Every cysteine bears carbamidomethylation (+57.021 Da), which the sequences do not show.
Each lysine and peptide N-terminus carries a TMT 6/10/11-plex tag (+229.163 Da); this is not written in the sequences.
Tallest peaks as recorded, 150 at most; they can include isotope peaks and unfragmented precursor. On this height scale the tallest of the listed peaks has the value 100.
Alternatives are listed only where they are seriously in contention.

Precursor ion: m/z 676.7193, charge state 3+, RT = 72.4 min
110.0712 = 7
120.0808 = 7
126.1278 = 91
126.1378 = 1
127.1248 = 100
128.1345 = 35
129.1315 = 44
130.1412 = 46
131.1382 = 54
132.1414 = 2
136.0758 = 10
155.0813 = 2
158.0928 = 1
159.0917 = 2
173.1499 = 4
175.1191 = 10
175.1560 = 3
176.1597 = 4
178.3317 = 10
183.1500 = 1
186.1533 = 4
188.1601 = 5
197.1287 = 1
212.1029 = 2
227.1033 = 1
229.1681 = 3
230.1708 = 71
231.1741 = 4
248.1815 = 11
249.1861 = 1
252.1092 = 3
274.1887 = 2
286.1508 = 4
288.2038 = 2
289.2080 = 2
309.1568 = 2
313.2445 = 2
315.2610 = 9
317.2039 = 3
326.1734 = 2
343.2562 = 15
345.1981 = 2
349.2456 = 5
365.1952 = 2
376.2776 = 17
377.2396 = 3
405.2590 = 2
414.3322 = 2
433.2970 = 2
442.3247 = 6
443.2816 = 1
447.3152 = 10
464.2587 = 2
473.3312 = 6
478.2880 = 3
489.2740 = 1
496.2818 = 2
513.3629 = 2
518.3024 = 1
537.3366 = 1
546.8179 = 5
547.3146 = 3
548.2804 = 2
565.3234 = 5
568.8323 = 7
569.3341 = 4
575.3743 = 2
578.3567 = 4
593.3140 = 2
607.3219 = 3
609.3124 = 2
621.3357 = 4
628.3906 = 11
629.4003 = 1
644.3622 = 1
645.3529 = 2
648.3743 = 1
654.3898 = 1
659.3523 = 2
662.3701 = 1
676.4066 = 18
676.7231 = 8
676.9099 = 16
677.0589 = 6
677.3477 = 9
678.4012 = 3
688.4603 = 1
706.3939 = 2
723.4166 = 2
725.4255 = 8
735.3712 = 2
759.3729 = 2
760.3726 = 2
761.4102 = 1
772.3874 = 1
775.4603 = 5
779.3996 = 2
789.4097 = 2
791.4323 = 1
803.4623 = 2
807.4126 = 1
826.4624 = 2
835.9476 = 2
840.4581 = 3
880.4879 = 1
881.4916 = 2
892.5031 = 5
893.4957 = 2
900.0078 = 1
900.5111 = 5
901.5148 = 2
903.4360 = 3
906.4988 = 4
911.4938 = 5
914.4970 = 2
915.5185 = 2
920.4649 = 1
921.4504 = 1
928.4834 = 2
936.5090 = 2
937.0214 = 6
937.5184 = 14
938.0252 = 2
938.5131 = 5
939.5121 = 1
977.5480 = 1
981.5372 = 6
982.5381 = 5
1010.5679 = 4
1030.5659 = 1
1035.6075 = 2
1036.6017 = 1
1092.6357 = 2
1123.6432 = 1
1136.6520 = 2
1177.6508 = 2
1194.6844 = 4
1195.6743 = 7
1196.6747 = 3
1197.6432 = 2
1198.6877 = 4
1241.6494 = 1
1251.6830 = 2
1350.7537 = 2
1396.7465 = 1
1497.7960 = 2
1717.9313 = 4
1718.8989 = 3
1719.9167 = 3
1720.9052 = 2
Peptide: FTSIVDTPEVIQAK with a sodium ion in place of a proton (+21.982 Da); the site is not settled (probable)
Source protein: Nebulin (NEB, P20929)
Fragment annotation:
- y1 +K, 376.2776
- y2 +A, 447.3152
- y3 +Q, 575.3743
- y4 +I, 688.4603
- y7 +PE[+21.9819]V, 1035.6075
- y7^2, 518.3024
- y8 +T, 1136.6520
- y8^2, 568.8323
- y9 +D, 1251.6830
- y10 +V, 1350.7537
- y13^2 +TSI, 826.4624
- b1 +F, 377.2396
- b2 +T, 478.2880
- b3 +S, 565.3234
- b4 +I, 678.4012
- b6 +VD, 892.5031
- y11-18^2, 723.4166
- a1, 349.2456
- precursor^3, 676.7231
- imm(F), 120.0808
- tag ion, 230.1708
- reporter ion, 126.1278
- reporter ion, 127.1248
- reporter ion, 128.1345
- reporter ion, 129.1315
- reporter ion, 130.1412
- reporter ion, 131.1382
- reporter ion isotope, 132.1414
- tag ion isotope, 231.1741
- y8^2 isotope, 569.3341
- precursor^3 isotope, 677.0589
- y7 isotope, 1036.6017

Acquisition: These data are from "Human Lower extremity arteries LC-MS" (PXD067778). Source species: Homo sapiens. The study screens proteins in lower extremity arteries from patients with type 2 diabetes and from non-diabetic controls to find therapeutic targets for diabetic vascular complications. Three diabetic and three control artery samples, obtained at amputation, were labelled with a 6-plex TMT and measured together in repeated injections. The enzyme used for digestion was trypsin. Data were collected with HCD fragmentation on TripleTOF 5600.